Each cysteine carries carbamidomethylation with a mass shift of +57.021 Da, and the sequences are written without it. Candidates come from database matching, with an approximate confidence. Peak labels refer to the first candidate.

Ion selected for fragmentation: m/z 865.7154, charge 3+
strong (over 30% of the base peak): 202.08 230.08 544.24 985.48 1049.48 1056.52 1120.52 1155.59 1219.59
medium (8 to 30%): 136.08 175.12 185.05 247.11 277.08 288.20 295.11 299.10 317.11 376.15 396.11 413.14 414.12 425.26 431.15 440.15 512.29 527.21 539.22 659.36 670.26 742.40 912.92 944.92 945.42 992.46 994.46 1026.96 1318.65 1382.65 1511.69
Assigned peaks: 175.12 y1 | 288.20 y2 | 425.26 y3 | 512.29 y4 | 659.36 y5 | 992.46 y8 | 1049.48 y9 | 1120.52 y10 | 1219.59 y11 | 1382.65 y12 | 1511.69 y13 | 944.92 y16++ | 230.08 b2 | 317.11 b3 | 431.15 b4 | 544.24 b5 | 742.40 y6-CH4SO | 985.48 y9-CH4SO | 1056.52 y10-CH4SO | 1155.59 y11-CH4SO | 1318.65 y12-CH4SO | 912.92 y16-CH4SO++ | 299.10 b3-H2O | 413.14 b4-H2O | 414.12 b4-NH3 | 527.21 b5-NH3 | 202.08 a2 | 247.11 internal M[Oxidation]V | 277.08 internal EM[Oxidation] | 295.11 internal M[Oxidation]F | 136.08 Y immonium | 945.42 y16++ 13C
Best candidate: DNSNLYM[Oxidation]VMEYVAGGEM[Oxidation]FSHLR
Probability correct: 60%
Alternatives: DNSNLYMVM[Oxidation]EYVAGGEM[Oxidation]FSHLR (prob. 35%)
The doubt is over which residue is modified.

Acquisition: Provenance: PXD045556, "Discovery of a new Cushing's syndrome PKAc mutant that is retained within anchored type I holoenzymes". The study's record names Escherichia coli and Homo sapiens. This study characterises a Cushing's syndrome driver mutation in the PKA catalytic subunit (PKAc W196G). These runs measure autophosphorylation of wild-type and W196G PKAc proteins purified from E. coli, comparing tryptic digests of the two forms by quantitative mass spectrometry. Sample details: material: purified recombinant PKA catalytic subunit; genotype: PKAc W196G; method: nano-LC C18, Orbitrap Fusion, HCD DDA.